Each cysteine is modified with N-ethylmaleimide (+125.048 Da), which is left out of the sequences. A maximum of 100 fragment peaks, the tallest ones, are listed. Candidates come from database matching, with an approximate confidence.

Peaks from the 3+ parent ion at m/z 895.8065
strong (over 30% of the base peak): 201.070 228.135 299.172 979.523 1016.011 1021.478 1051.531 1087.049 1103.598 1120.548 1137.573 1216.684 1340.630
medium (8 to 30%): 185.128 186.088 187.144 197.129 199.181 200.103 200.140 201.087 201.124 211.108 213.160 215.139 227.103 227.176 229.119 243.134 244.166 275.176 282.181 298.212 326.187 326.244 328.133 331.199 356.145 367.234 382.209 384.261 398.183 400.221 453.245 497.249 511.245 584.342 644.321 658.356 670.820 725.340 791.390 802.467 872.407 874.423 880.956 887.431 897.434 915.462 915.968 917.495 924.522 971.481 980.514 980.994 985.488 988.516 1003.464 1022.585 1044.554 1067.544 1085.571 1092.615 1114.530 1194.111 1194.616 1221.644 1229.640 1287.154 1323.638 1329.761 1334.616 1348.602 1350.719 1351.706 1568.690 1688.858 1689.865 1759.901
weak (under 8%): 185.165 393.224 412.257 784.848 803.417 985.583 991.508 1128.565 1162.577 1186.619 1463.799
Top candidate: INALTAAAEAACMILSVDETIKSPK - very strong
Modifications: only the fixed ones
Chemical formula: C116H197N29O39S2
Monoisotopic mass: 2684.3765 Da
Error: +7.9 ppm
Explained intensity: 50%
Bonds covered: 16 of 24
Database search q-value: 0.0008
Protein: T-complex protein 1 subunit eta (CCT7, Q9VHL2)
Protein's organism: Drosophila melanogaster
Observed mass: 2684.398 Da
Order taken from the database: I1-N2, A8-E9, C12-M13, S16-V17, E19-K22, P24-K25
Fragment matches: [(244.166, "y2"), (331.199, "y3"), (802.467, "y7"), (917.495, "y8"), (1103.598, "y10"), (1216.684, "y11"), (1329.761, "y12"), (1688.858, "y14"), (1759.901, "y15"), (915.968, "y16(2+)"), (1016.011, "y18(2+)"), (1051.531, "y19(2+)"), (1087.049, "y20(2+)"), (1137.573, "y21(2+)"), (1194.111, "y22(2+)"), (1229.640, "y23(2+)"), (228.135, "b2"), (299.172, "b3"), (412.257, "b4"), (584.342, "b6"), (393.224, "y7-17(2+)"), (971.481, "y17-18(2+)"), (1128.565, "y21-18(2+)"), (211.108, "b2-17"), (979.523, "b11-18"), (980.514, "b11-17"), (200.140, "a2"), (384.261, "a4"), (185.128, "int(AL)"), (186.088, "int(NA)"), (187.144, "int(LT-28)"), (197.129, "int(LT-18)"), (199.181, "int(IL-28)"), (201.087, "int(AE)"), (201.124, "int(LS)"), (215.139, "int(LT)"), (227.176, "int(IL)"), (400.221, "int(NALT)"), (1194.616, "y22(2+) 13C"), (1689.865, "y14 13C")]

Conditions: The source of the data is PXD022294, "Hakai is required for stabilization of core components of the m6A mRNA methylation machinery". The sample under study is from Drosophila melanogaster. Experimental condition: strain: S2R+; material: cells; silac mix: Hakai knockdown (heavy) vs lacZ control knockdown (light), forward. Proteolytic enzyme: trypsin. Instrument used: Q Exactive Plus. Fragmentation used: HCD.